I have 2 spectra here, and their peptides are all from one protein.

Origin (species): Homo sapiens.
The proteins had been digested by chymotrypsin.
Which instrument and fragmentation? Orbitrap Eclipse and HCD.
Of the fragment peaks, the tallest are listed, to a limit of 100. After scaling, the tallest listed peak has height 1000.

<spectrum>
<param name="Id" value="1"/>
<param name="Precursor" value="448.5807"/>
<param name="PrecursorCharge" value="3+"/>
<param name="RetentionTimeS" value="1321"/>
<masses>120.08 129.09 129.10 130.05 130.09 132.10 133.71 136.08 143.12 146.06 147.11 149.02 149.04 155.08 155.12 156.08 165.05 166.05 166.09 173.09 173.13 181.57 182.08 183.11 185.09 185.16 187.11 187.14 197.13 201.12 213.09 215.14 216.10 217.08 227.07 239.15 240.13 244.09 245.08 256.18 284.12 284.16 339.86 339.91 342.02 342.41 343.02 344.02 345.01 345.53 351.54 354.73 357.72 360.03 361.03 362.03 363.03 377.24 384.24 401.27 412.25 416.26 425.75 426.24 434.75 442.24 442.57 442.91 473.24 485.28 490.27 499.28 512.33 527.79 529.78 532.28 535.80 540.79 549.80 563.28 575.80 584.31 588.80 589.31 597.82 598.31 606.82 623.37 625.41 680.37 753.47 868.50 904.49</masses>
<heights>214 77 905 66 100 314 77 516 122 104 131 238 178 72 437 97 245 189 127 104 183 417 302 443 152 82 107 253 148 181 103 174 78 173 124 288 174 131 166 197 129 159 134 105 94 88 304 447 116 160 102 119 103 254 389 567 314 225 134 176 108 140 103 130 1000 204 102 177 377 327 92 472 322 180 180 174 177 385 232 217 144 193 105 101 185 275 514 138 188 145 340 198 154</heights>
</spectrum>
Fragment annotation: 120.08 -> b2-NH3²⁺; 132.10 -> y1; 239.15 -> b2-NH3; 256.18 -> b2; 377.24 -> b6²⁺; 384.24 -> b3; 425.75 -> b7-H2O²⁺; 426.24 -> b7-NH3²⁺; 434.75 -> b7²⁺; 442.91 -> prec-NH3³⁺; 490.27 -> b8-H2O²⁺; 499.28 -> b8²⁺; 512.33 -> b4; 540.79 -> b9-H2O²⁺; 549.80 -> b9²⁺; 597.82 -> b10-H2O²⁺; 598.31 -> b10-NH3²⁺; 606.82 -> b10²⁺; 625.41 -> b5; 753.47 -> b6; 868.50 -> b7
What it could be:
* VRQKLQDETNL [secure, 99%]

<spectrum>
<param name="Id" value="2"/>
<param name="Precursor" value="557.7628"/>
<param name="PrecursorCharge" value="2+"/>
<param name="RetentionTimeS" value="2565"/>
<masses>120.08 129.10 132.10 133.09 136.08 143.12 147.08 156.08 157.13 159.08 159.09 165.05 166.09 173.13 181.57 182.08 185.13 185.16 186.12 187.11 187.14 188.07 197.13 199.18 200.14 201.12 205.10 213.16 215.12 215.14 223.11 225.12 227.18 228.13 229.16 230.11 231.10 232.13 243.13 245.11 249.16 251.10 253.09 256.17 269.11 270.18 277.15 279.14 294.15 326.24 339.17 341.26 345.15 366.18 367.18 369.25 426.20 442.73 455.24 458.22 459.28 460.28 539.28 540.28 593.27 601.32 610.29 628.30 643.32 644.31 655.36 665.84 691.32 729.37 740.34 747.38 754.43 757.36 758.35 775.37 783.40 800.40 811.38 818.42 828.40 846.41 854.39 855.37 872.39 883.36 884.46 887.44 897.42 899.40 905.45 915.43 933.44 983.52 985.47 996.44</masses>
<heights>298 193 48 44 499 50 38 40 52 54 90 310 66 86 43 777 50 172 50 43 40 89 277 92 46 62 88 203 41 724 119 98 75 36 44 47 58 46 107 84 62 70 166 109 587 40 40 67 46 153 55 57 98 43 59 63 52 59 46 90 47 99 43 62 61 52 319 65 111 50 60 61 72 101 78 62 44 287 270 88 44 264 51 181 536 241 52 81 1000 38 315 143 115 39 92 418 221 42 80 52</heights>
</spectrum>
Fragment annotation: 120.08 -> F immonium; 136.08 -> Y immonium; 159.08 -> int AS; 182.08 -> y1; 200.14 -> int LN-CO; 215.14 -> a2; 225.12 -> b2-H2O; 228.13 -> int LN; 243.13 -> b2; 251.10 -> y2-H2O; 269.11 -> y2; 339.17 -> b3-H2O; 458.22 -> b8-H2O²⁺; 610.29 -> b5-H2O; 628.30 -> b5; 643.32 -> y5; 740.34 -> y6-H2O; 747.38 -> a6; 757.36 -> b6-H2O; 758.35 -> y6; 775.37 -> b6; 818.42 -> a7; 828.40 -> b7-H2O; 846.41 -> b7; 855.37 -> y7-NH3; 872.39 -> y7; 905.45 -> a8; 915.43 -> b8-H2O; 933.44 -> b8; 985.47 -> y8
What it could be:
* ELNDRFASY [secure, 99%]

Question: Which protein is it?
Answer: Glial fibrillary acidic protein (GFAP, P14136).

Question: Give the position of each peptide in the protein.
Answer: ELNDRFASY (75-83), VRQKLQDETNL (151-161).

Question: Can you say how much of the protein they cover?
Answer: They cover 5% of the protein, 20 of its 432 residues.